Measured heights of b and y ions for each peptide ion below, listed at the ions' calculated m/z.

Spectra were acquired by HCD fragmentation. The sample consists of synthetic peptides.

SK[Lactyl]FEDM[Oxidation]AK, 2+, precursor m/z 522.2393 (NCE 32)
147.113: I = 151 y1 / 218.150: I = 79 y2 / 288.155: I = 569 b2 / 340.150: I = 6 b5++ / 365.185: I = 144 y3 /
378.665: I = 9 y6++ / 435.224: I = 116 b3 / 478.723: I = 139 y7++ / 480.212: I = 136 y4 / 564.266: I = 13 b4 /
609.255: I = 267 y5 / 679.293: I = 8 b5 / 756.323: I = 999 y6 / 897.366: I = 4 b7 / 956.439: I = 12 y7

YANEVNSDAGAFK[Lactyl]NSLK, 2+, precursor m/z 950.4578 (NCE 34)
147.113: I = 327 y1 / 235.108: I = 948 b2 / 260.197: I = 176 y2 / 347.229: I = 437 y3 / 349.151: I = 924 b3 /
461.272: I = 902 y4 / 478.193: I = 999 b4 / 577.262: I = 149 b5 / 661.388: I = 613 y5 / 808.456: I = 656 y6 /
879.493: I = 260 y7 / 1122.579: I = 387 y10 / 1209.611: I = 552 y11 / 1323.654: I = 720 y12 / 1422.722: I = 214 y13

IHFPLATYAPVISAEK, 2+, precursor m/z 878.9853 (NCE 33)
147.113: I = 37 y1 / 251.150: I = 999 b2 / 276.155: I = 29 y2 / 347.193: I = 34 y3 / 398.219: I = 913 b3 /
434.225: I = 119 y4 / 495.271: I = 6 b4 / 507.774: I = 10 b9++ / 547.309: I = 75 y5 / 556.300: I = 6 b10++ /
608.355: I = 12 b5 / 646.377: I = 11 y6 / 679.393: I = 18 b6 / 680.380: I = 23 y13++ / 743.430: I = 377 y7 /
753.914: I = 28 y14++ / 780.440: I = 10 b7 / 814.467: I = 150 y8 / 822.443: I = 6 y15++ / 943.504: I = 15 b8 /
977.530: I = 80 y9 / 1014.541: I = 49 b9 / 1078.578: I = 126 y10 / 1149.615: I = 111 y11 / 1210.662: I = 16 b11 /
1262.699: I = 41 y12 / 1323.746: I = 8 b12 / 1359.752: I = 420 y13 / 1506.820: I = 101 y14

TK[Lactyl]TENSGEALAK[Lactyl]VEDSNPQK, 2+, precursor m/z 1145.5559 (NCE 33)
302.171: I = 743 b2 / 372.224: I = 999 y3 / 403.219: I = 415 b3 / 573.299: I = 522 y5 / 688.326: I = 424 y6 /
817.369: I = 441 y7 / 916.437: I = 451 y8 / 1116.553: I = 387 y9 / 1187.590: I = 656 y10 / 1300.674: I = 323 y11 /
1371.711: I = 229 y12 / 1557.776: I = 240 y14 / 1644.807: I = 211 y15

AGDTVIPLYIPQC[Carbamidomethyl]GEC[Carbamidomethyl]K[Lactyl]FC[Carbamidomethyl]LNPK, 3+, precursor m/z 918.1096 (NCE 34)
129.066: I = 76 b2 / 147.113: I = 180 y1 / 244.093: I = 221 b3 / 244.166: I = 999 y2 / 345.140: I = 333 b4 /
358.208: I = 394 y3 / 444.209: I = 601 b5 / 471.293: I = 96 y4 / 557.293: I = 260 b6 / 654.346: I = 72 b7 /
767.430: I = 51 b8 / 930.493: I = 121 b9

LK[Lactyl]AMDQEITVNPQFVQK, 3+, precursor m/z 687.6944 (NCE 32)
138.089: I = 17 y2++ / 147.113: I = 358 y1 / 261.158: I = 30 y4++ / 275.171: I = 159 y2 / 314.207: I = 476 b2 /
316.160: I = 91 b5++ / 325.187: I = 67 y5++ / 373.713: I = 286 y6++ / 374.240: I = 126 y3 / 380.189: I = 42 b6++ /
385.245: I = 429 b3 / 430.735: I = 13 y7++ / 444.710: I = 173 b7++ / 501.252: I = 30 b8++ / 516.285: I = 198 b4 /
521.308: I = 208 y4 / 551.776: I = 302 b9++ / 631.312: I = 295 b5 / 649.367: I = 89 y5 / 658.332: I = 40 b11++ /
746.420: I = 999 y6 / 759.371: I = 136 b6 / 844.422: I = 24 b14++ / 860.462: I = 558 y7 / 888.413: I = 706 b7 /
893.956: I = 21 b15++ / 959.531: I = 165 y8 / 1001.497: I = 21 b8 / 1060.579: I = 102 y9 / 1302.705: I = 13 y11

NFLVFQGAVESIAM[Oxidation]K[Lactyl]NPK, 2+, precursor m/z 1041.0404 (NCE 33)
147.113: I = 42 y1 / 244.166: I = 101 y2 / 262.119: I = 559 b2 / 358.208: I = 106 y3 / 375.203: I = 999 b3 /
474.271: I = 157 b4 / 558.325: I = 103 y4 / 621.340: I = 26 b5 / 705.360: I = 65 y5 / 776.397: I = 115 y6 /
804.409: I = 29 y14++ / 889.481: I = 23 y7 / 976.513: I = 134 y8 / 976.525: I = 134 b9 / 1105.556: I = 154 y9 /
1105.568: I = 154 b10 / 1204.624: I = 104 y10 / 1275.661: I = 30 y11 / 1332.683: I = 202 y12 / 1460.741: I = 50 y13 /
1607.810: I = 99 y14

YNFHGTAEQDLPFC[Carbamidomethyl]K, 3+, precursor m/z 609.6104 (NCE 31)
147.113: I = 130 y1 / 276.136: I = 153 y4++ / 278.114: I = 68 b2 / 307.143: I = 418 y2 / 310.135: I = 3 b5++ /
332.678: I = 14 y5++ / 360.659: I = 12 b6++ / 396.177: I = 6 b7++ / 425.182: I = 16 b3 / 454.212: I = 164 y3 /
460.698: I = 11 b8++ / 524.728: I = 26 b9++ / 551.265: I = 999 y4 / 554.261: I = 13 y9++ / 562.241: I = 88 b4 /
582.241: I = 41 b10++ / 619.262: I = 39 b5 / 638.783: I = 6 b11++ / 664.349: I = 138 y5 / 720.310: I = 62 b6 /
779.376: I = 161 y6 / 791.347: I = 119 b7 / 907.434: I = 33 y7 / 920.390: I = 237 b8 / 1048.448: I = 4 b9 /
1163.475: I = 136 b10 / 1208.562: I = 2 y10 / 1265.583: I = 7 y11 / 1276.559: I = 7 b11

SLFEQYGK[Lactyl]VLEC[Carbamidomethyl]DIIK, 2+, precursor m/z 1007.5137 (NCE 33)
147.113: I = 999 y1 / 201.123: I = 796 b2 / 260.197: I = 463 y2 / 348.192: I = 259 b3 / 373.281: I = 145 y3 /
488.308: I = 173 y4 / 1246.671: I = 122 y10

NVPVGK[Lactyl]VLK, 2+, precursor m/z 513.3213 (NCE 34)
147.113: I = 432 y1 / 214.119: I = 147 b2 / 260.197: I = 484 y2 / 311.171: I = 43 b3 / 359.265: I = 104 y3 /
406.766: I = 475 y7++ / 559.381: I = 35 y4 / 616.403: I = 450 y5 / 715.471: I = 197 y6 / 812.524: I = 999 y7